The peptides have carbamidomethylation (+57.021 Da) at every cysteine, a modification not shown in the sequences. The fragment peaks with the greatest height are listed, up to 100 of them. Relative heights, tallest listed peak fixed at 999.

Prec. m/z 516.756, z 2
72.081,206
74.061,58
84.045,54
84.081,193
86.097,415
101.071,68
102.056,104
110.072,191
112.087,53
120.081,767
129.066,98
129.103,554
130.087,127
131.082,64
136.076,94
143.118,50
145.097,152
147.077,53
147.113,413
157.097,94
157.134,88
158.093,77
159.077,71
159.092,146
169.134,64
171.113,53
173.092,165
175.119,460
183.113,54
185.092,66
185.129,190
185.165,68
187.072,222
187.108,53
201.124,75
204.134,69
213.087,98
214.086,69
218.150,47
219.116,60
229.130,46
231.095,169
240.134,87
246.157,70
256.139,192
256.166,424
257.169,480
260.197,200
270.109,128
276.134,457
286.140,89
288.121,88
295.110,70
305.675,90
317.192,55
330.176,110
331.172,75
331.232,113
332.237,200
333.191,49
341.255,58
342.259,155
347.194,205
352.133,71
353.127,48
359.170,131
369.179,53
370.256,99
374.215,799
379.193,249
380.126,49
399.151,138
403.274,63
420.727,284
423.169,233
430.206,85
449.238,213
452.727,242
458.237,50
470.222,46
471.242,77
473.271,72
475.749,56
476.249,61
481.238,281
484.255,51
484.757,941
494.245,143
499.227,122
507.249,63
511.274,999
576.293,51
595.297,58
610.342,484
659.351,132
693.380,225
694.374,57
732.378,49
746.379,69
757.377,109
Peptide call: AGFM(ox)VHGAAR
P(correct): 99%
Formula: C44H69N15O12S
Monoisotopic mass: 1031.4971 Da
Bond coverage: 9 of 9
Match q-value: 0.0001
Organism: Ectocarpus siliculosus
Stretches of unproven order: none
Ions assigned:
y5	511.274
parent-CH4SO++	484.757
y4	374.215
imm F	120.081
y6	610.342
y1	175.119
b3	276.134
y8-CH4SO++	420.727
y9++	481.238
y7++	379.193
y8++	452.727
b4	423.169
y7-CH4SO	693.380
y9-CH4SO++	449.238
imm V	72.081
y7-CH4SO++	347.194
y5++	256.139
imm H	110.072
y5-NH3	494.245
b4-CH4SO	359.170
y7	757.377
b2	129.066
y6++	305.675
y1-NH3	158.093
internal GFM(ox)	352.133
y2	246.157
a2	101.071
b6-CH4SO	595.297
y3	317.192
imm R-NH3	112.087
b5-CH4SO	458.237
y2-NH3	229.130

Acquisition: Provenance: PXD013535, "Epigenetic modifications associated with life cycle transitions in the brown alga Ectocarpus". Source species: Ectocarpus siliculosus. Sample details: strain: Ec32; material: histones from isolated nuclei; extract: acid-extracted histones, SDS-PAGE gel band, protease digest. The proteins underwent trypsin digestion. Instrument and fragmentation method: Q Exactive HF-X, HCD.